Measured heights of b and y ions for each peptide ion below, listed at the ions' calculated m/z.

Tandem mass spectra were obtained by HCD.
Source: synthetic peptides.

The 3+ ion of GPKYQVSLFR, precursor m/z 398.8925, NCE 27
1) 522.30=999 (y4)
2) 435.27=350 (y3)
3) 574.30=320 (b5)
4) 322.19=310 (y2)
5) 621.37=140 (y5)
6) 175.12=100 (y1)
7) 287.65=90 (b5²⁺)
8) 283.18=70 (b3)
9) 446.24=70 (b4)
10) 673.37=60 (b6)
11) 155.08=30 (b2)
12) 380.70=30 (b7²⁺)
13) 520.80=30 (y8²⁺)
14) 218.14=20 (y3²⁺)
15) 261.66=20 (y4²⁺)
16) 760.40=10 (b7)
17) 912.49=10 (y7)

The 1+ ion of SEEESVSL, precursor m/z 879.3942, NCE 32
1) 346.12=999 (b3)
2) 217.08=919 (b2)
3) 475.17=310 (b4)
4) 219.13=280 (y2)
5) 562.20=220 (b5)
6) 661.27=60 (b6)
7) 748.30=40 (b7)

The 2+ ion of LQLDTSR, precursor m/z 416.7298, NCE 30
1) 591.31=999 (y5)
2) 363.20=330 (y3)
3) 478.23=280 (y4)
4) 242.15=250 (b2)
5) 719.37=190 (y6)
6) 175.12=80 (y1)
7) 262.15=40 (y2)

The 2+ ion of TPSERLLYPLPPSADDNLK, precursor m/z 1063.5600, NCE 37
1) 1170.65=999 (b10)
2) 956.47=909 (y9)
3) 960.51=609 (b8)
4) 859.42=320 (y8)
5) 797.45=260 (b7)
6) 489.27=240 (y4)
7) 147.11=220 (y1)
8) 571.28=220 (b5)
9) 374.24=200 (y3)
10) 260.20=190 (y2)
11) 1057.57=150 (b9)
12) 604.29=110 (y5)
13) 684.37=110 (b6)
14) 675.33=100 (y6)
15) 529.29=90 (b9²⁺)
16) 1166.61=90 (y11)
17) 1637.85=70 (b15)
18) 199.11=60 (b2)
19) 1752.88=60 (b16)
20) 1451.79=50 (b13)
21) 585.83=30 (b10²⁺)
22) 1329.67=30 (y12)
23) 1866.92=20 (b17)

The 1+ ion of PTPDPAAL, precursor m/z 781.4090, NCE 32
1) 371.23=999 (y4)
2) 583.31=619 (y6)
3) 199.11=310 (b2)
4) 411.19=280 (b4)
5) 684.36=130 (y7)
6) 650.31=110 (b7)
7) 486.26=70 (y5)
8) 203.14=50 (y2)
9) 579.28=40 (b6)
10) 508.24=30 (b5)
11) 274.18=20 (y3)

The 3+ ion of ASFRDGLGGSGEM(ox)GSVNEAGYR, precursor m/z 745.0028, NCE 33
1) 952.45=999 (y9)
2) 709.33=959 (y6)
3) 466.24=529 (y4)
4) 808.39=529 (y7)
5) 1134.52=430 (b12)
6) 747.38=330 (b7)
7) 895.43=330 (y8)
8) 1005.47=290 (b11)
9) 395.20=280 (y3)
10) 595.28=270 (y5)
11) 861.42=250 (b9)
12) 948.45=250 (b10)
13) 804.40=210 (b8)
14) 175.12=170 (y1)
15) 1099.48=150 (y10)
16) 577.27=140 (b5)
17) 462.25=100 (b4)
18) 634.29=90 (b6)
19) 159.08=60 (b2)
20) 338.18=60 (y2)
21) 567.76=50 (b12²⁺)
22) 550.25=40 (y10²⁺)
23) 1285.55=40 (y12)
24) 1081.48=30 (y21²⁺)
25) 1338.57=30 (b14)
26) 431.21=20 (b9²⁺)
27) 503.24=20 (b11²⁺)
28) 641.28=20 (b13²⁺)
29) 1228.53=20 (y11)
30) 1281.55=20 (b13)
31) 1524.67=20 (b16)

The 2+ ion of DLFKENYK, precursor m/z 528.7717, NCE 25
1) 414.72=999 (y6²⁺)
2) 828.43=959 (y6)
3) 471.26=569 (y7²⁺)
4) 681.36=539 (y5)
5) 229.12=430 (b2)
6) 553.26=300 (y4)
7) 147.11=190 (y1)
8) 910.43=120 (b7)
9) 747.37=100 (b6)
10) 424.22=90 (y3)
11) 310.18=80 (y2)
12) 376.19=60 (b3)
13) 633.32=50 (b5)
14) 341.18=40 (y5²⁺)